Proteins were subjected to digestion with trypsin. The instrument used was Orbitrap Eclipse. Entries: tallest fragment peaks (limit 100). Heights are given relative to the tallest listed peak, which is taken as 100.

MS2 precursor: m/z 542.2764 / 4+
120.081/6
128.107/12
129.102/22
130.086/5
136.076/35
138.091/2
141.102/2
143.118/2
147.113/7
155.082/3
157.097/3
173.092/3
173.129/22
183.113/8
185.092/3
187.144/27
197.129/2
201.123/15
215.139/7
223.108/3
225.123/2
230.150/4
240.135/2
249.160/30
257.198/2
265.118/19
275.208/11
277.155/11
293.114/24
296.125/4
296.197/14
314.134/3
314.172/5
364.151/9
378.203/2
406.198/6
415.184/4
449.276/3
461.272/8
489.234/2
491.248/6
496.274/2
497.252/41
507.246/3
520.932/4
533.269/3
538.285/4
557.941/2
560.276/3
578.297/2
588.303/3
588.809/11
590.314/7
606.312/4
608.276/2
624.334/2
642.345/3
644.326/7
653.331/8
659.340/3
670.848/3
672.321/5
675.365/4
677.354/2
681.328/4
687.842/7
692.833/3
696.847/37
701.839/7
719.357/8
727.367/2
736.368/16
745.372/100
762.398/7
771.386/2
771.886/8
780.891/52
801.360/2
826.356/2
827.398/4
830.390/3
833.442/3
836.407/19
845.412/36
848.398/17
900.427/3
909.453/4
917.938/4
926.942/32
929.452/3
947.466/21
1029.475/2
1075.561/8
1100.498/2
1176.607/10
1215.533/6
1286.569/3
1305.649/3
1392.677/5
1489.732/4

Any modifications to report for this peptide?
No reportable modification.

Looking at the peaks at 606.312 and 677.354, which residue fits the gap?
Difference 71.042, in line with alanine (A) (residue mass 71.037).

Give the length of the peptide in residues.
19 amino acid residues.

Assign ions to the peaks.
129.102 y1-H2O, 130.086 y1-NH3, 136.076 immonium Y, 147.113 y1, 157.097 internal PS-CO, 173.129 a2, 183.113 b2-H2O, 185.092 internal PS, 187.144 internal TL-CO, 197.129 internal TL-H2O, 201.123 b2, 215.139 internal TL, 230.150 internal TK, 249.160 internal LY-CO, 257.198 y2-H2O, 265.118 internal YE-CO, 275.208 y2, 277.155 internal LY, 293.114 internal YE, 296.125 internal PSE-H2O, 296.197 b3-H2O, 314.134 internal PSE, 364.151 internal YEA, 378.203 internal TLY, 406.198 internal LYE, 415.184 internal PSET, 461.272 y4, 497.252 y13^3+, 507.246 internal TLYE, 520.932 y14^3+, 538.285 y9^2+, 588.303 b5-H2O, 588.809 y10^2+, 590.314 y5, 606.312 b5, 642.345 internal PSETKV, 644.326 y11-H2O^2+, 653.331 y11^2+, 659.340 b6-H2O, 677.354 b6, 687.842 y12-H2O^2+, 696.847 y12^2+, 719.357 y6, 736.368 y13-H2O^2+, 745.372 y13^2+, 771.886 y14-H2O^2+, 780.891 y14^2+, 830.390 y7-H2O, 836.407 y15-H2O^2+, 845.412 y15^2+, 848.398 y7, 917.938 y16-H2O^2+, 926.942 y16^2+, 929.452 y8-H2O, 947.466 y8, 1075.561 y9, 1176.607 y10, 1305.649 y11, 1392.677 y12, 1489.732 y13

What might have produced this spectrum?
VTLYEAPSETKVEEEGEKK (confidence 99%)